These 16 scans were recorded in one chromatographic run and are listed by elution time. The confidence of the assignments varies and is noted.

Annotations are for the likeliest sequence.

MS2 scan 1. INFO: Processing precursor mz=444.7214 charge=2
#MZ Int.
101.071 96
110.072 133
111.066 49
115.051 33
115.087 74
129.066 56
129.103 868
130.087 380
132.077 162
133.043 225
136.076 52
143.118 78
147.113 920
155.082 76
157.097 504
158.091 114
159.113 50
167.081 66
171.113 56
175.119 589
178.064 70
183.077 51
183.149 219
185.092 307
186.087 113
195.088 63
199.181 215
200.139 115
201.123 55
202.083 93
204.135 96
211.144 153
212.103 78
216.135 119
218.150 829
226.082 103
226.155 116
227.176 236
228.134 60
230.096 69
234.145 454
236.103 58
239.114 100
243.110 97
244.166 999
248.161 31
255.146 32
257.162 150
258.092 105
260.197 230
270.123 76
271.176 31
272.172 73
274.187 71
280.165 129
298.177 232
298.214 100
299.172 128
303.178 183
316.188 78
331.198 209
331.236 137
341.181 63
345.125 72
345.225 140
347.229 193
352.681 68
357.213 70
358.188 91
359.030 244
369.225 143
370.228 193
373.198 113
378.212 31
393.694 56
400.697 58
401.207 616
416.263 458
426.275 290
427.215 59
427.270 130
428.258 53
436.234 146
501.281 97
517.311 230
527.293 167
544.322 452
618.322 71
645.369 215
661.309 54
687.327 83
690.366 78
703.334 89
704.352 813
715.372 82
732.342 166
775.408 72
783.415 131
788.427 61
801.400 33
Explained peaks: 175.119 [y1 +R], 274.187 [y2 +V], 345.225 [y3 +A], 416.263 [y4 +A], 544.322 [y5 +Q], 704.352 [y6 +C[Carbamidomethyl]], 352.681 [y6++], 801.400 [y7 +P], 401.207 [y7++], 185.092 [b2 +SP], 345.125 [b3 +C[Carbamidomethyl]], 158.091 [y1-NH3], 257.162 [y2-NH3], 527.293 [y5-NH3], 687.327 [y6-NH3], 167.081 [b2-H2O], 157.097 [a2], 101.071 [immonium Q], 133.043 [immonium C(cam)]
Possible identities:
1) SPC[Carbamidomethyl]QAAVR (confidence 0.98)
Another precursor seems to contribute: GVAC[Carbamidomethyl]TQPR, 2+, precursor 444.72. Ions: 228.134 [b3], 272.172 [y2], 501.281 [y4], 661.309 [y5], 732.342 [y6]

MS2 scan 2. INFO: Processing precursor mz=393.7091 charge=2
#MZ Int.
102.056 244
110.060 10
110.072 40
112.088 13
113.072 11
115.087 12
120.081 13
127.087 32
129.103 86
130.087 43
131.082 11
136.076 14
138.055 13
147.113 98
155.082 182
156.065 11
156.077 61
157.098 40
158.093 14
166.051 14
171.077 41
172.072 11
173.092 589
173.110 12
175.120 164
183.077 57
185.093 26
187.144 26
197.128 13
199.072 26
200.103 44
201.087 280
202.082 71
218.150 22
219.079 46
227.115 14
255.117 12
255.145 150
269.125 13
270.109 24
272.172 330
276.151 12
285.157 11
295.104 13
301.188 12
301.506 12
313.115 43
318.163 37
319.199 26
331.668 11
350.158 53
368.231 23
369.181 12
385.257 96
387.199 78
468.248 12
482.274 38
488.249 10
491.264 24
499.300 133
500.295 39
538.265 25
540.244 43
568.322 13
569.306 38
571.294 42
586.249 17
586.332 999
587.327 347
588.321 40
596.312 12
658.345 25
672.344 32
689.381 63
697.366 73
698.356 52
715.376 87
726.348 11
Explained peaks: 175.120 [y1 +R], 272.172 [y2 +P], 385.257 [y3 +L], 499.300 [y4 +N], 586.332 [y5 +S], 715.376 [y6 +E], 201.087 [b2 +AE], 158.093 [y1-NH3], 255.145 [y2-NH3], 368.231 [y3-NH3], 482.274 [y4-NH3], 568.322 [y5-H2O], 569.306 [y5-NH3], 285.157 [y5-NH3++], 697.366 [y6-H2O], 183.077 [b2-H2O], 270.109 [b3-H2O], 173.092 [a2], 202.082 [SN internal], 102.056 [immonium E], 112.088 [immonium R-NH3]
Possible identities:
1) AESNLPR (confidence 0.95)

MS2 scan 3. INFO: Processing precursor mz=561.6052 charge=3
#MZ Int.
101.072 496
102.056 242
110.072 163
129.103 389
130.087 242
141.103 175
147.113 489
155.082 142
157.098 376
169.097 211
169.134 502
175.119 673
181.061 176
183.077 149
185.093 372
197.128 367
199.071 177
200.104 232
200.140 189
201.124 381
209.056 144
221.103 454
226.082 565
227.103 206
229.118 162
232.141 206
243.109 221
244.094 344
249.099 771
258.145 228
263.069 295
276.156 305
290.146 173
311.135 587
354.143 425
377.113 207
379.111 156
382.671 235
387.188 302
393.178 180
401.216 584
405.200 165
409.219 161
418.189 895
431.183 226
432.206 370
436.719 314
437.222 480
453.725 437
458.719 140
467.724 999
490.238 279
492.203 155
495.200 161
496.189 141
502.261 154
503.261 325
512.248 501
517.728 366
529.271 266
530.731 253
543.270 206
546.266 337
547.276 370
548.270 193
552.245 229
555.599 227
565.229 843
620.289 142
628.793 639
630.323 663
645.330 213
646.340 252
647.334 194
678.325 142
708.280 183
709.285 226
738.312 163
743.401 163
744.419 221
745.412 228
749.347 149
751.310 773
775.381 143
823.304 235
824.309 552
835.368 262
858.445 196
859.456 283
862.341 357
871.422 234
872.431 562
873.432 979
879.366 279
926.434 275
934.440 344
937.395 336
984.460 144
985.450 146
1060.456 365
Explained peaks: 147.113 [y1 +K], 276.156 [y2 +E], 620.289 [y6], 1060.456 [y10], 530.731 [y10++], 628.793 [y12++ +PV], 678.325 [y13++ +V], 200.104 [b2 +QA], 129.103 [y1-H2O], 130.087 [y1-NH3], 258.145 [y2-H2O], 387.188 [y4-NH3], 183.077 [b2-NH3], 311.135 [b3-NH3], 409.219 [b4-H2O], 101.072 [a1], 555.599 [precursor-H2O+++], 102.056 [immonium E], 110.072 [immonium H]
Possible identities:
1) QAQVPVSSEHSEGAEK (confidence 0.90)

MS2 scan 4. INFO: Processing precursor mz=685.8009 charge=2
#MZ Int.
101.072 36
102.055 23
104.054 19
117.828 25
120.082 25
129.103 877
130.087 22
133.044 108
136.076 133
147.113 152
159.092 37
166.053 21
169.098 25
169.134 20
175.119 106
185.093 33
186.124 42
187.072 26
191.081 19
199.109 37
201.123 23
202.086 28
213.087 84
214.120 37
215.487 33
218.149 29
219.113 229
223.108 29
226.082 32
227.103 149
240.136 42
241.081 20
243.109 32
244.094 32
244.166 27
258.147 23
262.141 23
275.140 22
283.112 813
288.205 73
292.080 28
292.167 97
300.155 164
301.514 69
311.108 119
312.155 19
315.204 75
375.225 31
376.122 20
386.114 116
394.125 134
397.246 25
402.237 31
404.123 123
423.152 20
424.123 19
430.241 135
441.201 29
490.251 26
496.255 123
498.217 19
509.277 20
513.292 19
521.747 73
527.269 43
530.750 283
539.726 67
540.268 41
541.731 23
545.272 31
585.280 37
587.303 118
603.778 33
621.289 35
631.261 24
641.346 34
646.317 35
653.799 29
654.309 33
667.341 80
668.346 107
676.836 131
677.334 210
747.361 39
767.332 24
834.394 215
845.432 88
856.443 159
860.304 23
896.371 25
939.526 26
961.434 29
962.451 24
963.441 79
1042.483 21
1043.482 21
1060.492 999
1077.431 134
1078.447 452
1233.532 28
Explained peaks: 175.119 [y1 +R], 430.241 [y4 +SPA], 545.272 [y5 +D], 646.317 [y6 +T], 747.361 [y7 +T], 834.394 [y8 +S], 963.441 [y9 +E], 1060.492 [y10 +P], 530.750 [y10++], 311.108 [b2 +M[Oxidation]Y], 1042.483 [y10-H2O], 521.747 [y10-H2O++], 283.112 [a2], 653.799 [precursor-CH4SO++], 631.261 [PESTTD internal], 102.055 [immonium E], 104.054 [immonium M], 136.076 [immonium Y], 1043.482 [y10-H2O M+1]
Possible identities:
1) M[Oxidation]YPESTTDSPAR (confidence 0.95)

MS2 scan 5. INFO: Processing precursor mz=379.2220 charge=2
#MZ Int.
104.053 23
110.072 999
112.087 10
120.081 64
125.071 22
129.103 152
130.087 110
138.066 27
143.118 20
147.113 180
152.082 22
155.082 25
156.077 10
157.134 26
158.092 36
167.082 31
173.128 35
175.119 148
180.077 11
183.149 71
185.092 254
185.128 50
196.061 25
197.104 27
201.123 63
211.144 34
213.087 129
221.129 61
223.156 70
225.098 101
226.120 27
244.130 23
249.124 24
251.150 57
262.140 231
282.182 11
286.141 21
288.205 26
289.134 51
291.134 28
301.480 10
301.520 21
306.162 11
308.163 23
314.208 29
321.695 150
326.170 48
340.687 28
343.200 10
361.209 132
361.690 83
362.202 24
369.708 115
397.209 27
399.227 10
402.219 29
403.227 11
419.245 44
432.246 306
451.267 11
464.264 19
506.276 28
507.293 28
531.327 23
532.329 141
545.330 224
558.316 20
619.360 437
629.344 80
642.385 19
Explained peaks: -
Possible identities: no confident match

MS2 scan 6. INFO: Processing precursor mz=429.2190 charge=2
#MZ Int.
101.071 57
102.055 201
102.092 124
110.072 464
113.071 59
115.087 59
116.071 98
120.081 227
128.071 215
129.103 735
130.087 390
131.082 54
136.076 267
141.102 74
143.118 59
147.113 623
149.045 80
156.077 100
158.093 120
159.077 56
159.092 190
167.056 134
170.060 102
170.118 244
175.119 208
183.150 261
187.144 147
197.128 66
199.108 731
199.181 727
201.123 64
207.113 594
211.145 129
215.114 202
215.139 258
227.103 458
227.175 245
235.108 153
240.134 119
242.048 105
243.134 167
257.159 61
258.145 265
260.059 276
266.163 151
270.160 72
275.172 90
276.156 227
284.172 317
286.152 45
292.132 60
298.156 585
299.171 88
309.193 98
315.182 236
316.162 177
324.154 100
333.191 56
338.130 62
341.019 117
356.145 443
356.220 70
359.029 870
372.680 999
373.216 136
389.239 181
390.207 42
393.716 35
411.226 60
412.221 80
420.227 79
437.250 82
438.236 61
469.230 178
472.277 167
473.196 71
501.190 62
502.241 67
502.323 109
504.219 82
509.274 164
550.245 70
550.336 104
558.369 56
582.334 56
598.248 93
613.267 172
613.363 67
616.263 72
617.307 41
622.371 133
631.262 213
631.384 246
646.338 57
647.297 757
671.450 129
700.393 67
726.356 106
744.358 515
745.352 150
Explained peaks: 147.113 [y1 +K], 333.191 [y2 +W], 390.207 [y3 +G], 550.245 [y4 +C[Carbamidomethyl]], 647.297 [y5 +P], 324.154 [y5++], 744.358 [y6 +P], 372.680 [y6++], 211.145 [b2 +IP], 129.103 [y1-H2O], 130.087 [y1-NH3], 315.182 [y2-H2O], 316.162 [y2-NH3], 183.150 [a2], 501.190 [PC[Carbamidomethyl]GW internal], 598.248 [PPC[Carbamidomethyl]GW internal], 159.092 [immonium W]
Possible identities:
1) IPPC[Carbamidomethyl]GWK (confidence 0.95)

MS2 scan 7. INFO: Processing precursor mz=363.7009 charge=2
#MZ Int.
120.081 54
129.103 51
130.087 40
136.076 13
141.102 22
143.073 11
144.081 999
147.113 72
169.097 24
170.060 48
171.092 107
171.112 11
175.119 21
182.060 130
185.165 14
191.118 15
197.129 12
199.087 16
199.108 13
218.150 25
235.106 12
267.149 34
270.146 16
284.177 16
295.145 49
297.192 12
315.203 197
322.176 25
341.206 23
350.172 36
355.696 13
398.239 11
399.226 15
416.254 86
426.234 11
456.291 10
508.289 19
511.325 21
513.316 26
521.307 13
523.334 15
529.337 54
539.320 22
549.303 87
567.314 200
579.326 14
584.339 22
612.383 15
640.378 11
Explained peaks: -
Possible identities: not identified

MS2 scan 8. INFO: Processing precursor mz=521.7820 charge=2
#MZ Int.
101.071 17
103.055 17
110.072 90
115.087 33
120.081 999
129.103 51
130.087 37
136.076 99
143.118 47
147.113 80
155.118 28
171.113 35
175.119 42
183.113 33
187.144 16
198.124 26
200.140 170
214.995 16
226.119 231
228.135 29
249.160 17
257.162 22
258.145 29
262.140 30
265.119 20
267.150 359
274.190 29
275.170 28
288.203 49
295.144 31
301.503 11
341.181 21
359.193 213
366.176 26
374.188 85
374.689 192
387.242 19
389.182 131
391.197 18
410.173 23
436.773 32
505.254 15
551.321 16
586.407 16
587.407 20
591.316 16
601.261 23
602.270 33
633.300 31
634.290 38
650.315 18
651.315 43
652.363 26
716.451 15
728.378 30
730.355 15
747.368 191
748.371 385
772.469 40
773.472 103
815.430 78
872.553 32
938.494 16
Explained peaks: 147.113 [y1 +K], 275.170 [y2 +Q], 551.321 [y4 +YI], 652.363 [y5 +T], 815.430 [y6 +Y], 228.135 [b2 +NL], 391.197 [b3 +Y], 129.103 [y1-H2O], 130.087 [y1-NH3], 257.162 [y2-H2O], 258.145 [y2-NH3], 200.140 [a2], 101.071 [immonium Q], 136.076 [immonium Y]
Possible identities:
1) NLYTYIQK (confidence 0.70)

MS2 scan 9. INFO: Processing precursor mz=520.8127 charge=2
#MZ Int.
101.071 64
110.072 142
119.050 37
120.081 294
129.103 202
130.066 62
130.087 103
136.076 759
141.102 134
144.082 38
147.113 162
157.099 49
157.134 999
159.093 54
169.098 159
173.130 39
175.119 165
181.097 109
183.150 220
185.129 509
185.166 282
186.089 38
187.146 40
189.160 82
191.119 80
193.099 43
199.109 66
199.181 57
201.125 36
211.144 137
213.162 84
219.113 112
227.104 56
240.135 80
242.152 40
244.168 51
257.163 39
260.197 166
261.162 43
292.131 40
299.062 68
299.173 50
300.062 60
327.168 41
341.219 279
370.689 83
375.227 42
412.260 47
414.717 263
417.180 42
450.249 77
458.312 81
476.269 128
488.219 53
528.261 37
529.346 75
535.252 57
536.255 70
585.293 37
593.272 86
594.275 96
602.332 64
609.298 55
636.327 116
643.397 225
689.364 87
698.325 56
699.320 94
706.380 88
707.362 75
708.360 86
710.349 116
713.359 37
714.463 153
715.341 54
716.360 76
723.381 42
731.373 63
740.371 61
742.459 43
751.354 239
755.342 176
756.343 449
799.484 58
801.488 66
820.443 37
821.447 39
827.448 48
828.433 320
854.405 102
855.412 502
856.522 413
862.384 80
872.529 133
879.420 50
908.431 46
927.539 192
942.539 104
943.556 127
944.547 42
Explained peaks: 175.119 [y1 +R], 458.312 [y4 +GLI], 529.346 [y5 +A], 643.397 [y6 +N], 742.459 [y7 +V], 799.484 [y8 +G], 927.539 [y10 +AG], 185.129 [b2 +LA], 242.152 [b3 +G], 299.173 [b4 +G], 157.134 [a2]
Possible identities:
1) LAGGVNAGLIR (confidence 0.95)

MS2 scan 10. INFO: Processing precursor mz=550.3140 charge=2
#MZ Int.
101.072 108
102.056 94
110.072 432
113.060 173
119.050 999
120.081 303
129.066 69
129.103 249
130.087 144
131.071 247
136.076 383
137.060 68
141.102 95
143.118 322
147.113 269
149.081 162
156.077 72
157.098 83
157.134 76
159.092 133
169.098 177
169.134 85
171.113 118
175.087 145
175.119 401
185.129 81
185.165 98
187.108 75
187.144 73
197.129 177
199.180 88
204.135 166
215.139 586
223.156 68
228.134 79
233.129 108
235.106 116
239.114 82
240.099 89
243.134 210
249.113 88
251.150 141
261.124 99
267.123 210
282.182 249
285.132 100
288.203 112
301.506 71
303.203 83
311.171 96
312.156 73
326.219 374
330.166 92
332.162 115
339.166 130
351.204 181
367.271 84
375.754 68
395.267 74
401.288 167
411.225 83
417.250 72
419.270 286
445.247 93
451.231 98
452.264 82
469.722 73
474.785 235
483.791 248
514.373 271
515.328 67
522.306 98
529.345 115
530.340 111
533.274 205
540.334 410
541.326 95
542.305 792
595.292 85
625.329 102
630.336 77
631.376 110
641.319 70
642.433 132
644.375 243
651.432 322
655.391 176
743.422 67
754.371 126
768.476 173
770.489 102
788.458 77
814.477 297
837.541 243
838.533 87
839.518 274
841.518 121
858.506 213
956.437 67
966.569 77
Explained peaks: 175.119 [y1 +R], 542.305 [y5], 768.476 [y7 +LI], 839.518 [y8 +A], 261.124 [b2 +YP], 332.162 [b3 +A], 445.247 [b4 +L], 655.391 [b6 +IP], 233.129 [a2], 417.250 [a4], 101.072 [immonium Q], 136.076 [immonium Y]
Possible identities:
1) YPALIPAAQR (confidence 0.70)

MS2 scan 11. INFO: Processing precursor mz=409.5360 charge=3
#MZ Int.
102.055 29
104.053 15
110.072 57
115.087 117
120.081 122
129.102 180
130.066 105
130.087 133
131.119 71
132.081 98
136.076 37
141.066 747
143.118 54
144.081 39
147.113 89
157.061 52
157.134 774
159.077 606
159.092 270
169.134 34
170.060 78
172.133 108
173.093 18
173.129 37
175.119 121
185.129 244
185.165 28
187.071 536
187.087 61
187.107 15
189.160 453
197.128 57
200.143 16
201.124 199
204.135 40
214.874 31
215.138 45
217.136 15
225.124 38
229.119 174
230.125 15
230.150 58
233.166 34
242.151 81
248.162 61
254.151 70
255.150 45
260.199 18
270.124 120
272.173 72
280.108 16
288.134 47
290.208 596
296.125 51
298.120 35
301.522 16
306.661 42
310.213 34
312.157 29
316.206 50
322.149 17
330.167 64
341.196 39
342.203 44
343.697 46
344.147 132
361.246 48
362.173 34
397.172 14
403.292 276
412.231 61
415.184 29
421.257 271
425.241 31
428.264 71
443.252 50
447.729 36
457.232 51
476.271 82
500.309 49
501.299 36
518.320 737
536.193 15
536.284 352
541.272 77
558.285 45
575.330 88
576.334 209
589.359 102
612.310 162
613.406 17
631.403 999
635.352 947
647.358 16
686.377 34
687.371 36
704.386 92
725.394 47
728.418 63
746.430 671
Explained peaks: 147.113 [y1 +K], 204.135 [y2 +G], 341.196 [y3 +H], 412.231 [y4 +A], 541.272 [y5 +E], 612.310 [y6 +A], 306.661 [y6++], 725.394 [y7 +L], 129.102 [y1-H2O], 130.087 [y1-NH3], 187.107 [y2-NH3], 447.729 [y8-NH3++], 298.120 [b2-H2O], 102.055 [a1], 288.134 [a2], 110.072 [immonium H], 159.092 [immonium W]
Possible identities:
1) EWWLAEAHGK (confidence 0.90)

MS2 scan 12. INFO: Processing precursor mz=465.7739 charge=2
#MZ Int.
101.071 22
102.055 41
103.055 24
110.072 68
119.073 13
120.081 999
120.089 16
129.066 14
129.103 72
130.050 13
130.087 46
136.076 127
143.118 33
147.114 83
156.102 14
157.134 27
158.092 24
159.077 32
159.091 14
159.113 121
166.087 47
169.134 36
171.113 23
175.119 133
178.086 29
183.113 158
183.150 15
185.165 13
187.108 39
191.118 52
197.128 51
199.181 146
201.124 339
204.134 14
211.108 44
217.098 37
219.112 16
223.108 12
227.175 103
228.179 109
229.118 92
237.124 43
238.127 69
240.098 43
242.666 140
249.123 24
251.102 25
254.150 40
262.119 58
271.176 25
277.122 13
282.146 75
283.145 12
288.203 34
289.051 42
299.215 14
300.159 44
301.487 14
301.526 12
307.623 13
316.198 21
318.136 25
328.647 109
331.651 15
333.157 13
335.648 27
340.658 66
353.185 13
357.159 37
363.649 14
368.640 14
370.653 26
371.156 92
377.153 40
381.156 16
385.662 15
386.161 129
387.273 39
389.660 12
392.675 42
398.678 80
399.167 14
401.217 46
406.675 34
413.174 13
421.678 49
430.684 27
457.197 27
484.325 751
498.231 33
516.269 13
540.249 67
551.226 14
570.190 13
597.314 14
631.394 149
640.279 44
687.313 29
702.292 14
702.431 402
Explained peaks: 175.119 [y1 +R], 288.203 [y2 +L], 387.273 [y3 +V], 484.325 [y4 +P], 242.666 [y4++], 631.394 [y5 +F], 316.198 [y5++], 702.431 [y6 +A], 229.118 [b2 +EV], 300.159 [b3 +A], 158.092 [y1-NH3], 271.176 [y2-NH3], 211.108 [b2-H2O], 282.146 [b3-H2O], 102.055 [a1], 201.124 [a2], 143.118 [VA-CO internal], 169.134 [PV-CO internal], 171.113 [VA internal], 191.118 [AF-CO internal], 197.128 [PV internal], 219.112 [AF internal], 120.081 [immonium F]
Possible identities:
1) EVAFPVLR (confidence 0.90)

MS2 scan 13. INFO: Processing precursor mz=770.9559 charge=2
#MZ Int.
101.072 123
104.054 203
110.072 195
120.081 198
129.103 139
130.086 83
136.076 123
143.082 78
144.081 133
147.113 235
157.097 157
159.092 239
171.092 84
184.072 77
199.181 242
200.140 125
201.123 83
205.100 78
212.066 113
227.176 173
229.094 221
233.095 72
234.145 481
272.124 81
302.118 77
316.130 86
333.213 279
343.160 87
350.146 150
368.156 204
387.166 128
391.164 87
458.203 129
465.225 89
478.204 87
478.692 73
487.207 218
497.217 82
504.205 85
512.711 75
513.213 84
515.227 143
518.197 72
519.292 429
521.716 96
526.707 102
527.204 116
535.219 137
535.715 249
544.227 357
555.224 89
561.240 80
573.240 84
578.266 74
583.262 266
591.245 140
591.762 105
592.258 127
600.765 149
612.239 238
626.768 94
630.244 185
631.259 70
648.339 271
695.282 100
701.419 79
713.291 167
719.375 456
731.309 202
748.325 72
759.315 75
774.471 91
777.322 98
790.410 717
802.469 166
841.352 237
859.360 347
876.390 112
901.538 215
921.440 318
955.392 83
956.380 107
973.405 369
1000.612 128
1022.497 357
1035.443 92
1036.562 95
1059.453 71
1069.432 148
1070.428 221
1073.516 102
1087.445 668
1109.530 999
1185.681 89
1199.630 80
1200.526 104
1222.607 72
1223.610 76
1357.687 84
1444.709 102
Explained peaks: 147.113 [y1 +K], 701.419 [y7], 802.469 [y8 +T], 901.538 [y9 +V], 1000.612 [y10 +V], 1185.681 [y12 +GQ], 227.176 [b2 +LL], 129.103 [y1-H2O], 130.086 [y1-NH3], 199.181 [a2], 101.072 [immonium Q]
Possible identities:
1) LLEGQVVTGGIVDLK (confidence 0.80)
Another precursor seems to contribute: ETHFDTQNNISTMAAEWVSK, 3+, precursor 770.36. Ions: 234.145 [y2], 333.213 [y3], 368.156 [b3], 515.227 [b4], 519.292 [y4], 648.339 [y5], 719.375 [y6], 790.410 [y7], 859.360 [b7], 973.405 [b8], 1022.497 [y9], 1087.445 [b9], 1109.530 [y10], 1200.526 [b10]

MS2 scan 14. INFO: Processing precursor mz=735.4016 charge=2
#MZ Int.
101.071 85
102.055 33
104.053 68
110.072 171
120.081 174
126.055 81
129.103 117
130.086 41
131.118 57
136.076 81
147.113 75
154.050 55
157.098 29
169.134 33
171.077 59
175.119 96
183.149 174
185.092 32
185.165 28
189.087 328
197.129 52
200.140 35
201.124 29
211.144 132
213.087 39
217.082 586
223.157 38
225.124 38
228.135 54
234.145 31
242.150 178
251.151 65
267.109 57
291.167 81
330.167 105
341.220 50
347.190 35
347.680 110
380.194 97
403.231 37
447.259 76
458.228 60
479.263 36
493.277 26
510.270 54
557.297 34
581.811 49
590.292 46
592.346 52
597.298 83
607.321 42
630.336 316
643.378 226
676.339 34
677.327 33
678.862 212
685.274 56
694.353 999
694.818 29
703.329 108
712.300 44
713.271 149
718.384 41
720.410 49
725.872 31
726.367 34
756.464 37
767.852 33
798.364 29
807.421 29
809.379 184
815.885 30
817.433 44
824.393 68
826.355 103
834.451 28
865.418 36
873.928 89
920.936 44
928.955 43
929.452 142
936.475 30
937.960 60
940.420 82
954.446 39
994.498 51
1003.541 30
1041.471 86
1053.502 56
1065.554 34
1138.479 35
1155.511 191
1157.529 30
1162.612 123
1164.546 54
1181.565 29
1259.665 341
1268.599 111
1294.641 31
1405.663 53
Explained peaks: 175.119 [y1 +R], 403.231 [y3 +VE], 1065.554 [y9], 1162.612 [y10 +P], 581.811 [y10++], 1259.665 [y11 +P], 630.336 [y11++], 678.862 [y12++ +P], 211.144 [b2 +LP], 183.149 [a2], 102.055 [immonium E], 120.081 [immonium F]
Possible identities:
1) LPPPTFSVLDVER (confidence 0.90)

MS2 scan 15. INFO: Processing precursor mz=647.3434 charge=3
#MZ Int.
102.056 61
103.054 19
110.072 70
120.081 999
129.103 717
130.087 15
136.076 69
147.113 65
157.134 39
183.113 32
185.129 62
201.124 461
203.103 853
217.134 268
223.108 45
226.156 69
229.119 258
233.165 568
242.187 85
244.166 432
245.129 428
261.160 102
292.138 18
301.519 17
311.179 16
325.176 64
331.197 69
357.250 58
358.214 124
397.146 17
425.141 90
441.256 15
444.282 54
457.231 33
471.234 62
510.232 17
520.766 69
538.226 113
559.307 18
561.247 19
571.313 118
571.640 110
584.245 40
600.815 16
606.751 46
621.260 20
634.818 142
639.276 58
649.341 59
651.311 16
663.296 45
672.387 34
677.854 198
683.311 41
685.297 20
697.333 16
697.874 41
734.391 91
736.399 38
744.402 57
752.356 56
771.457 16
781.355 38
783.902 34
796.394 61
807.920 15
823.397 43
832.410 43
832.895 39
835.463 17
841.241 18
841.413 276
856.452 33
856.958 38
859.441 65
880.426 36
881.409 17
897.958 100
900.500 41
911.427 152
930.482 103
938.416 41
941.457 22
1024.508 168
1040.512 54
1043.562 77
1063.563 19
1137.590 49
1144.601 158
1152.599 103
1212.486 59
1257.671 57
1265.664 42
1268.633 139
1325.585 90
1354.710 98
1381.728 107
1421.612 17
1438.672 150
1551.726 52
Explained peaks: -
Possible identities: none found
A peptide near this m/z would explain some peaks: FLDGDHLTLADC[Carbamidomethyl]NLLPK, 3+, precursor 648.00. Ions: 147.113 [y1], 244.166 [y2], 261.160 [b2], 357.250 [y3], 685.297 [b6], 744.402 [y6], 1043.562 [y9], 1144.601 [y10]

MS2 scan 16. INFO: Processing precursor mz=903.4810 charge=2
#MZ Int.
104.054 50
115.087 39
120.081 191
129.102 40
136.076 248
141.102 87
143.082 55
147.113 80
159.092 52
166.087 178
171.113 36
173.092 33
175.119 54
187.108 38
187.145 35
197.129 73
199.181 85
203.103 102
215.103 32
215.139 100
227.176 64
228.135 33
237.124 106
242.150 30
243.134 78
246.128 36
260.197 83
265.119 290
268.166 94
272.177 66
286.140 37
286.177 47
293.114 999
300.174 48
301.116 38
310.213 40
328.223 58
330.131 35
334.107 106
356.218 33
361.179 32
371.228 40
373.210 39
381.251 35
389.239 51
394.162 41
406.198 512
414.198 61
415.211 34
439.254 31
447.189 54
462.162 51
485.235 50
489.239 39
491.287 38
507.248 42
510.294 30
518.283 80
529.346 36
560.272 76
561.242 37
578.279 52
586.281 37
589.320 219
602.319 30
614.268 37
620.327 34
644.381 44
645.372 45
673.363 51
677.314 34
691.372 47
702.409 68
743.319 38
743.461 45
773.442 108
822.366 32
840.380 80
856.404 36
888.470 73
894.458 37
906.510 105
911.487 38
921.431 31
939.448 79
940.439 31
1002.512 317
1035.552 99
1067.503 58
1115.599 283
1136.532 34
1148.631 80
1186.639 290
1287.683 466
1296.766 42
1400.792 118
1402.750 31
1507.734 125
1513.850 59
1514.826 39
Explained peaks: 147.113 [y1 +K], 260.197 [y2 +I], 389.239 [y3 +E], 518.283 [y4 +E], 589.320 [y5 +A], 702.409 [y6 +I], 773.442 [y7 +A], 888.470 [y8 +D], 1002.512 [y9 +N], 1115.599 [y10 +I], 1186.639 [y11 +A], 1287.683 [y12 +T], 1513.850 [y14 +LL], 293.114 [b2 +YE], 406.198 [b3 +L], 620.327 [b5 +LT], 691.372 [b6 +A], 129.102 [y1-H2O], 371.228 [y3-H2O], 602.319 [b5-H2O], 673.363 [b6-H2O], 265.119 [a2], 173.092 [TA internal], 187.145 [LT-CO internal], 197.129 [LT-H2O internal], 199.181 [LL-CO internal], 215.139 [LT internal], 227.176 [LL internal], 228.135 [IN internal], 243.134 [EL internal], 268.166 [LTA-H2O internal], 286.177 [LTA internal], 301.116 [NDA internal], 310.213 [LLT-H2O internal], 328.223 [LLT internal], 330.131 [AEE internal], 356.218 [ELL internal], 414.198 [AIND internal], 136.076 [immonium Y]
Possible identities:
1) YELLTAINDAIAEEIK (confidence 0.99)
Another precursor seems to contribute: LWDDELEYVDQLLR, 2+, precursor 903.95. Ions: 175.119 [y1], 300.174 [b2], 529.346 [y4], 906.510 [y7], 1035.552 [y8], 1148.631 [y9], 1507.734 [y12]

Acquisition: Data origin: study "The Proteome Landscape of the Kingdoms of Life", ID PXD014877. A survey of the proteomes of about 100 taxonomically diverse organisms from all kingdoms of life (bacteria, archaea, protists, fungi, plants, animals), measured with one standardized workflow using a microstructured chromatography column. Eukaryotic digests were split into 8 high-pH reversed-phase fractions, while prokaryotes were measured as single runs. The data are used to compare proteome composition across species and to train peptide property prediction. Experimental condition: organism: Gallus gallus; fraction: high-pH fraction 7. Cleavage enzyme: trypsin. Spectra were acquired by HCD fragmentation; the instrument was Q Exactive.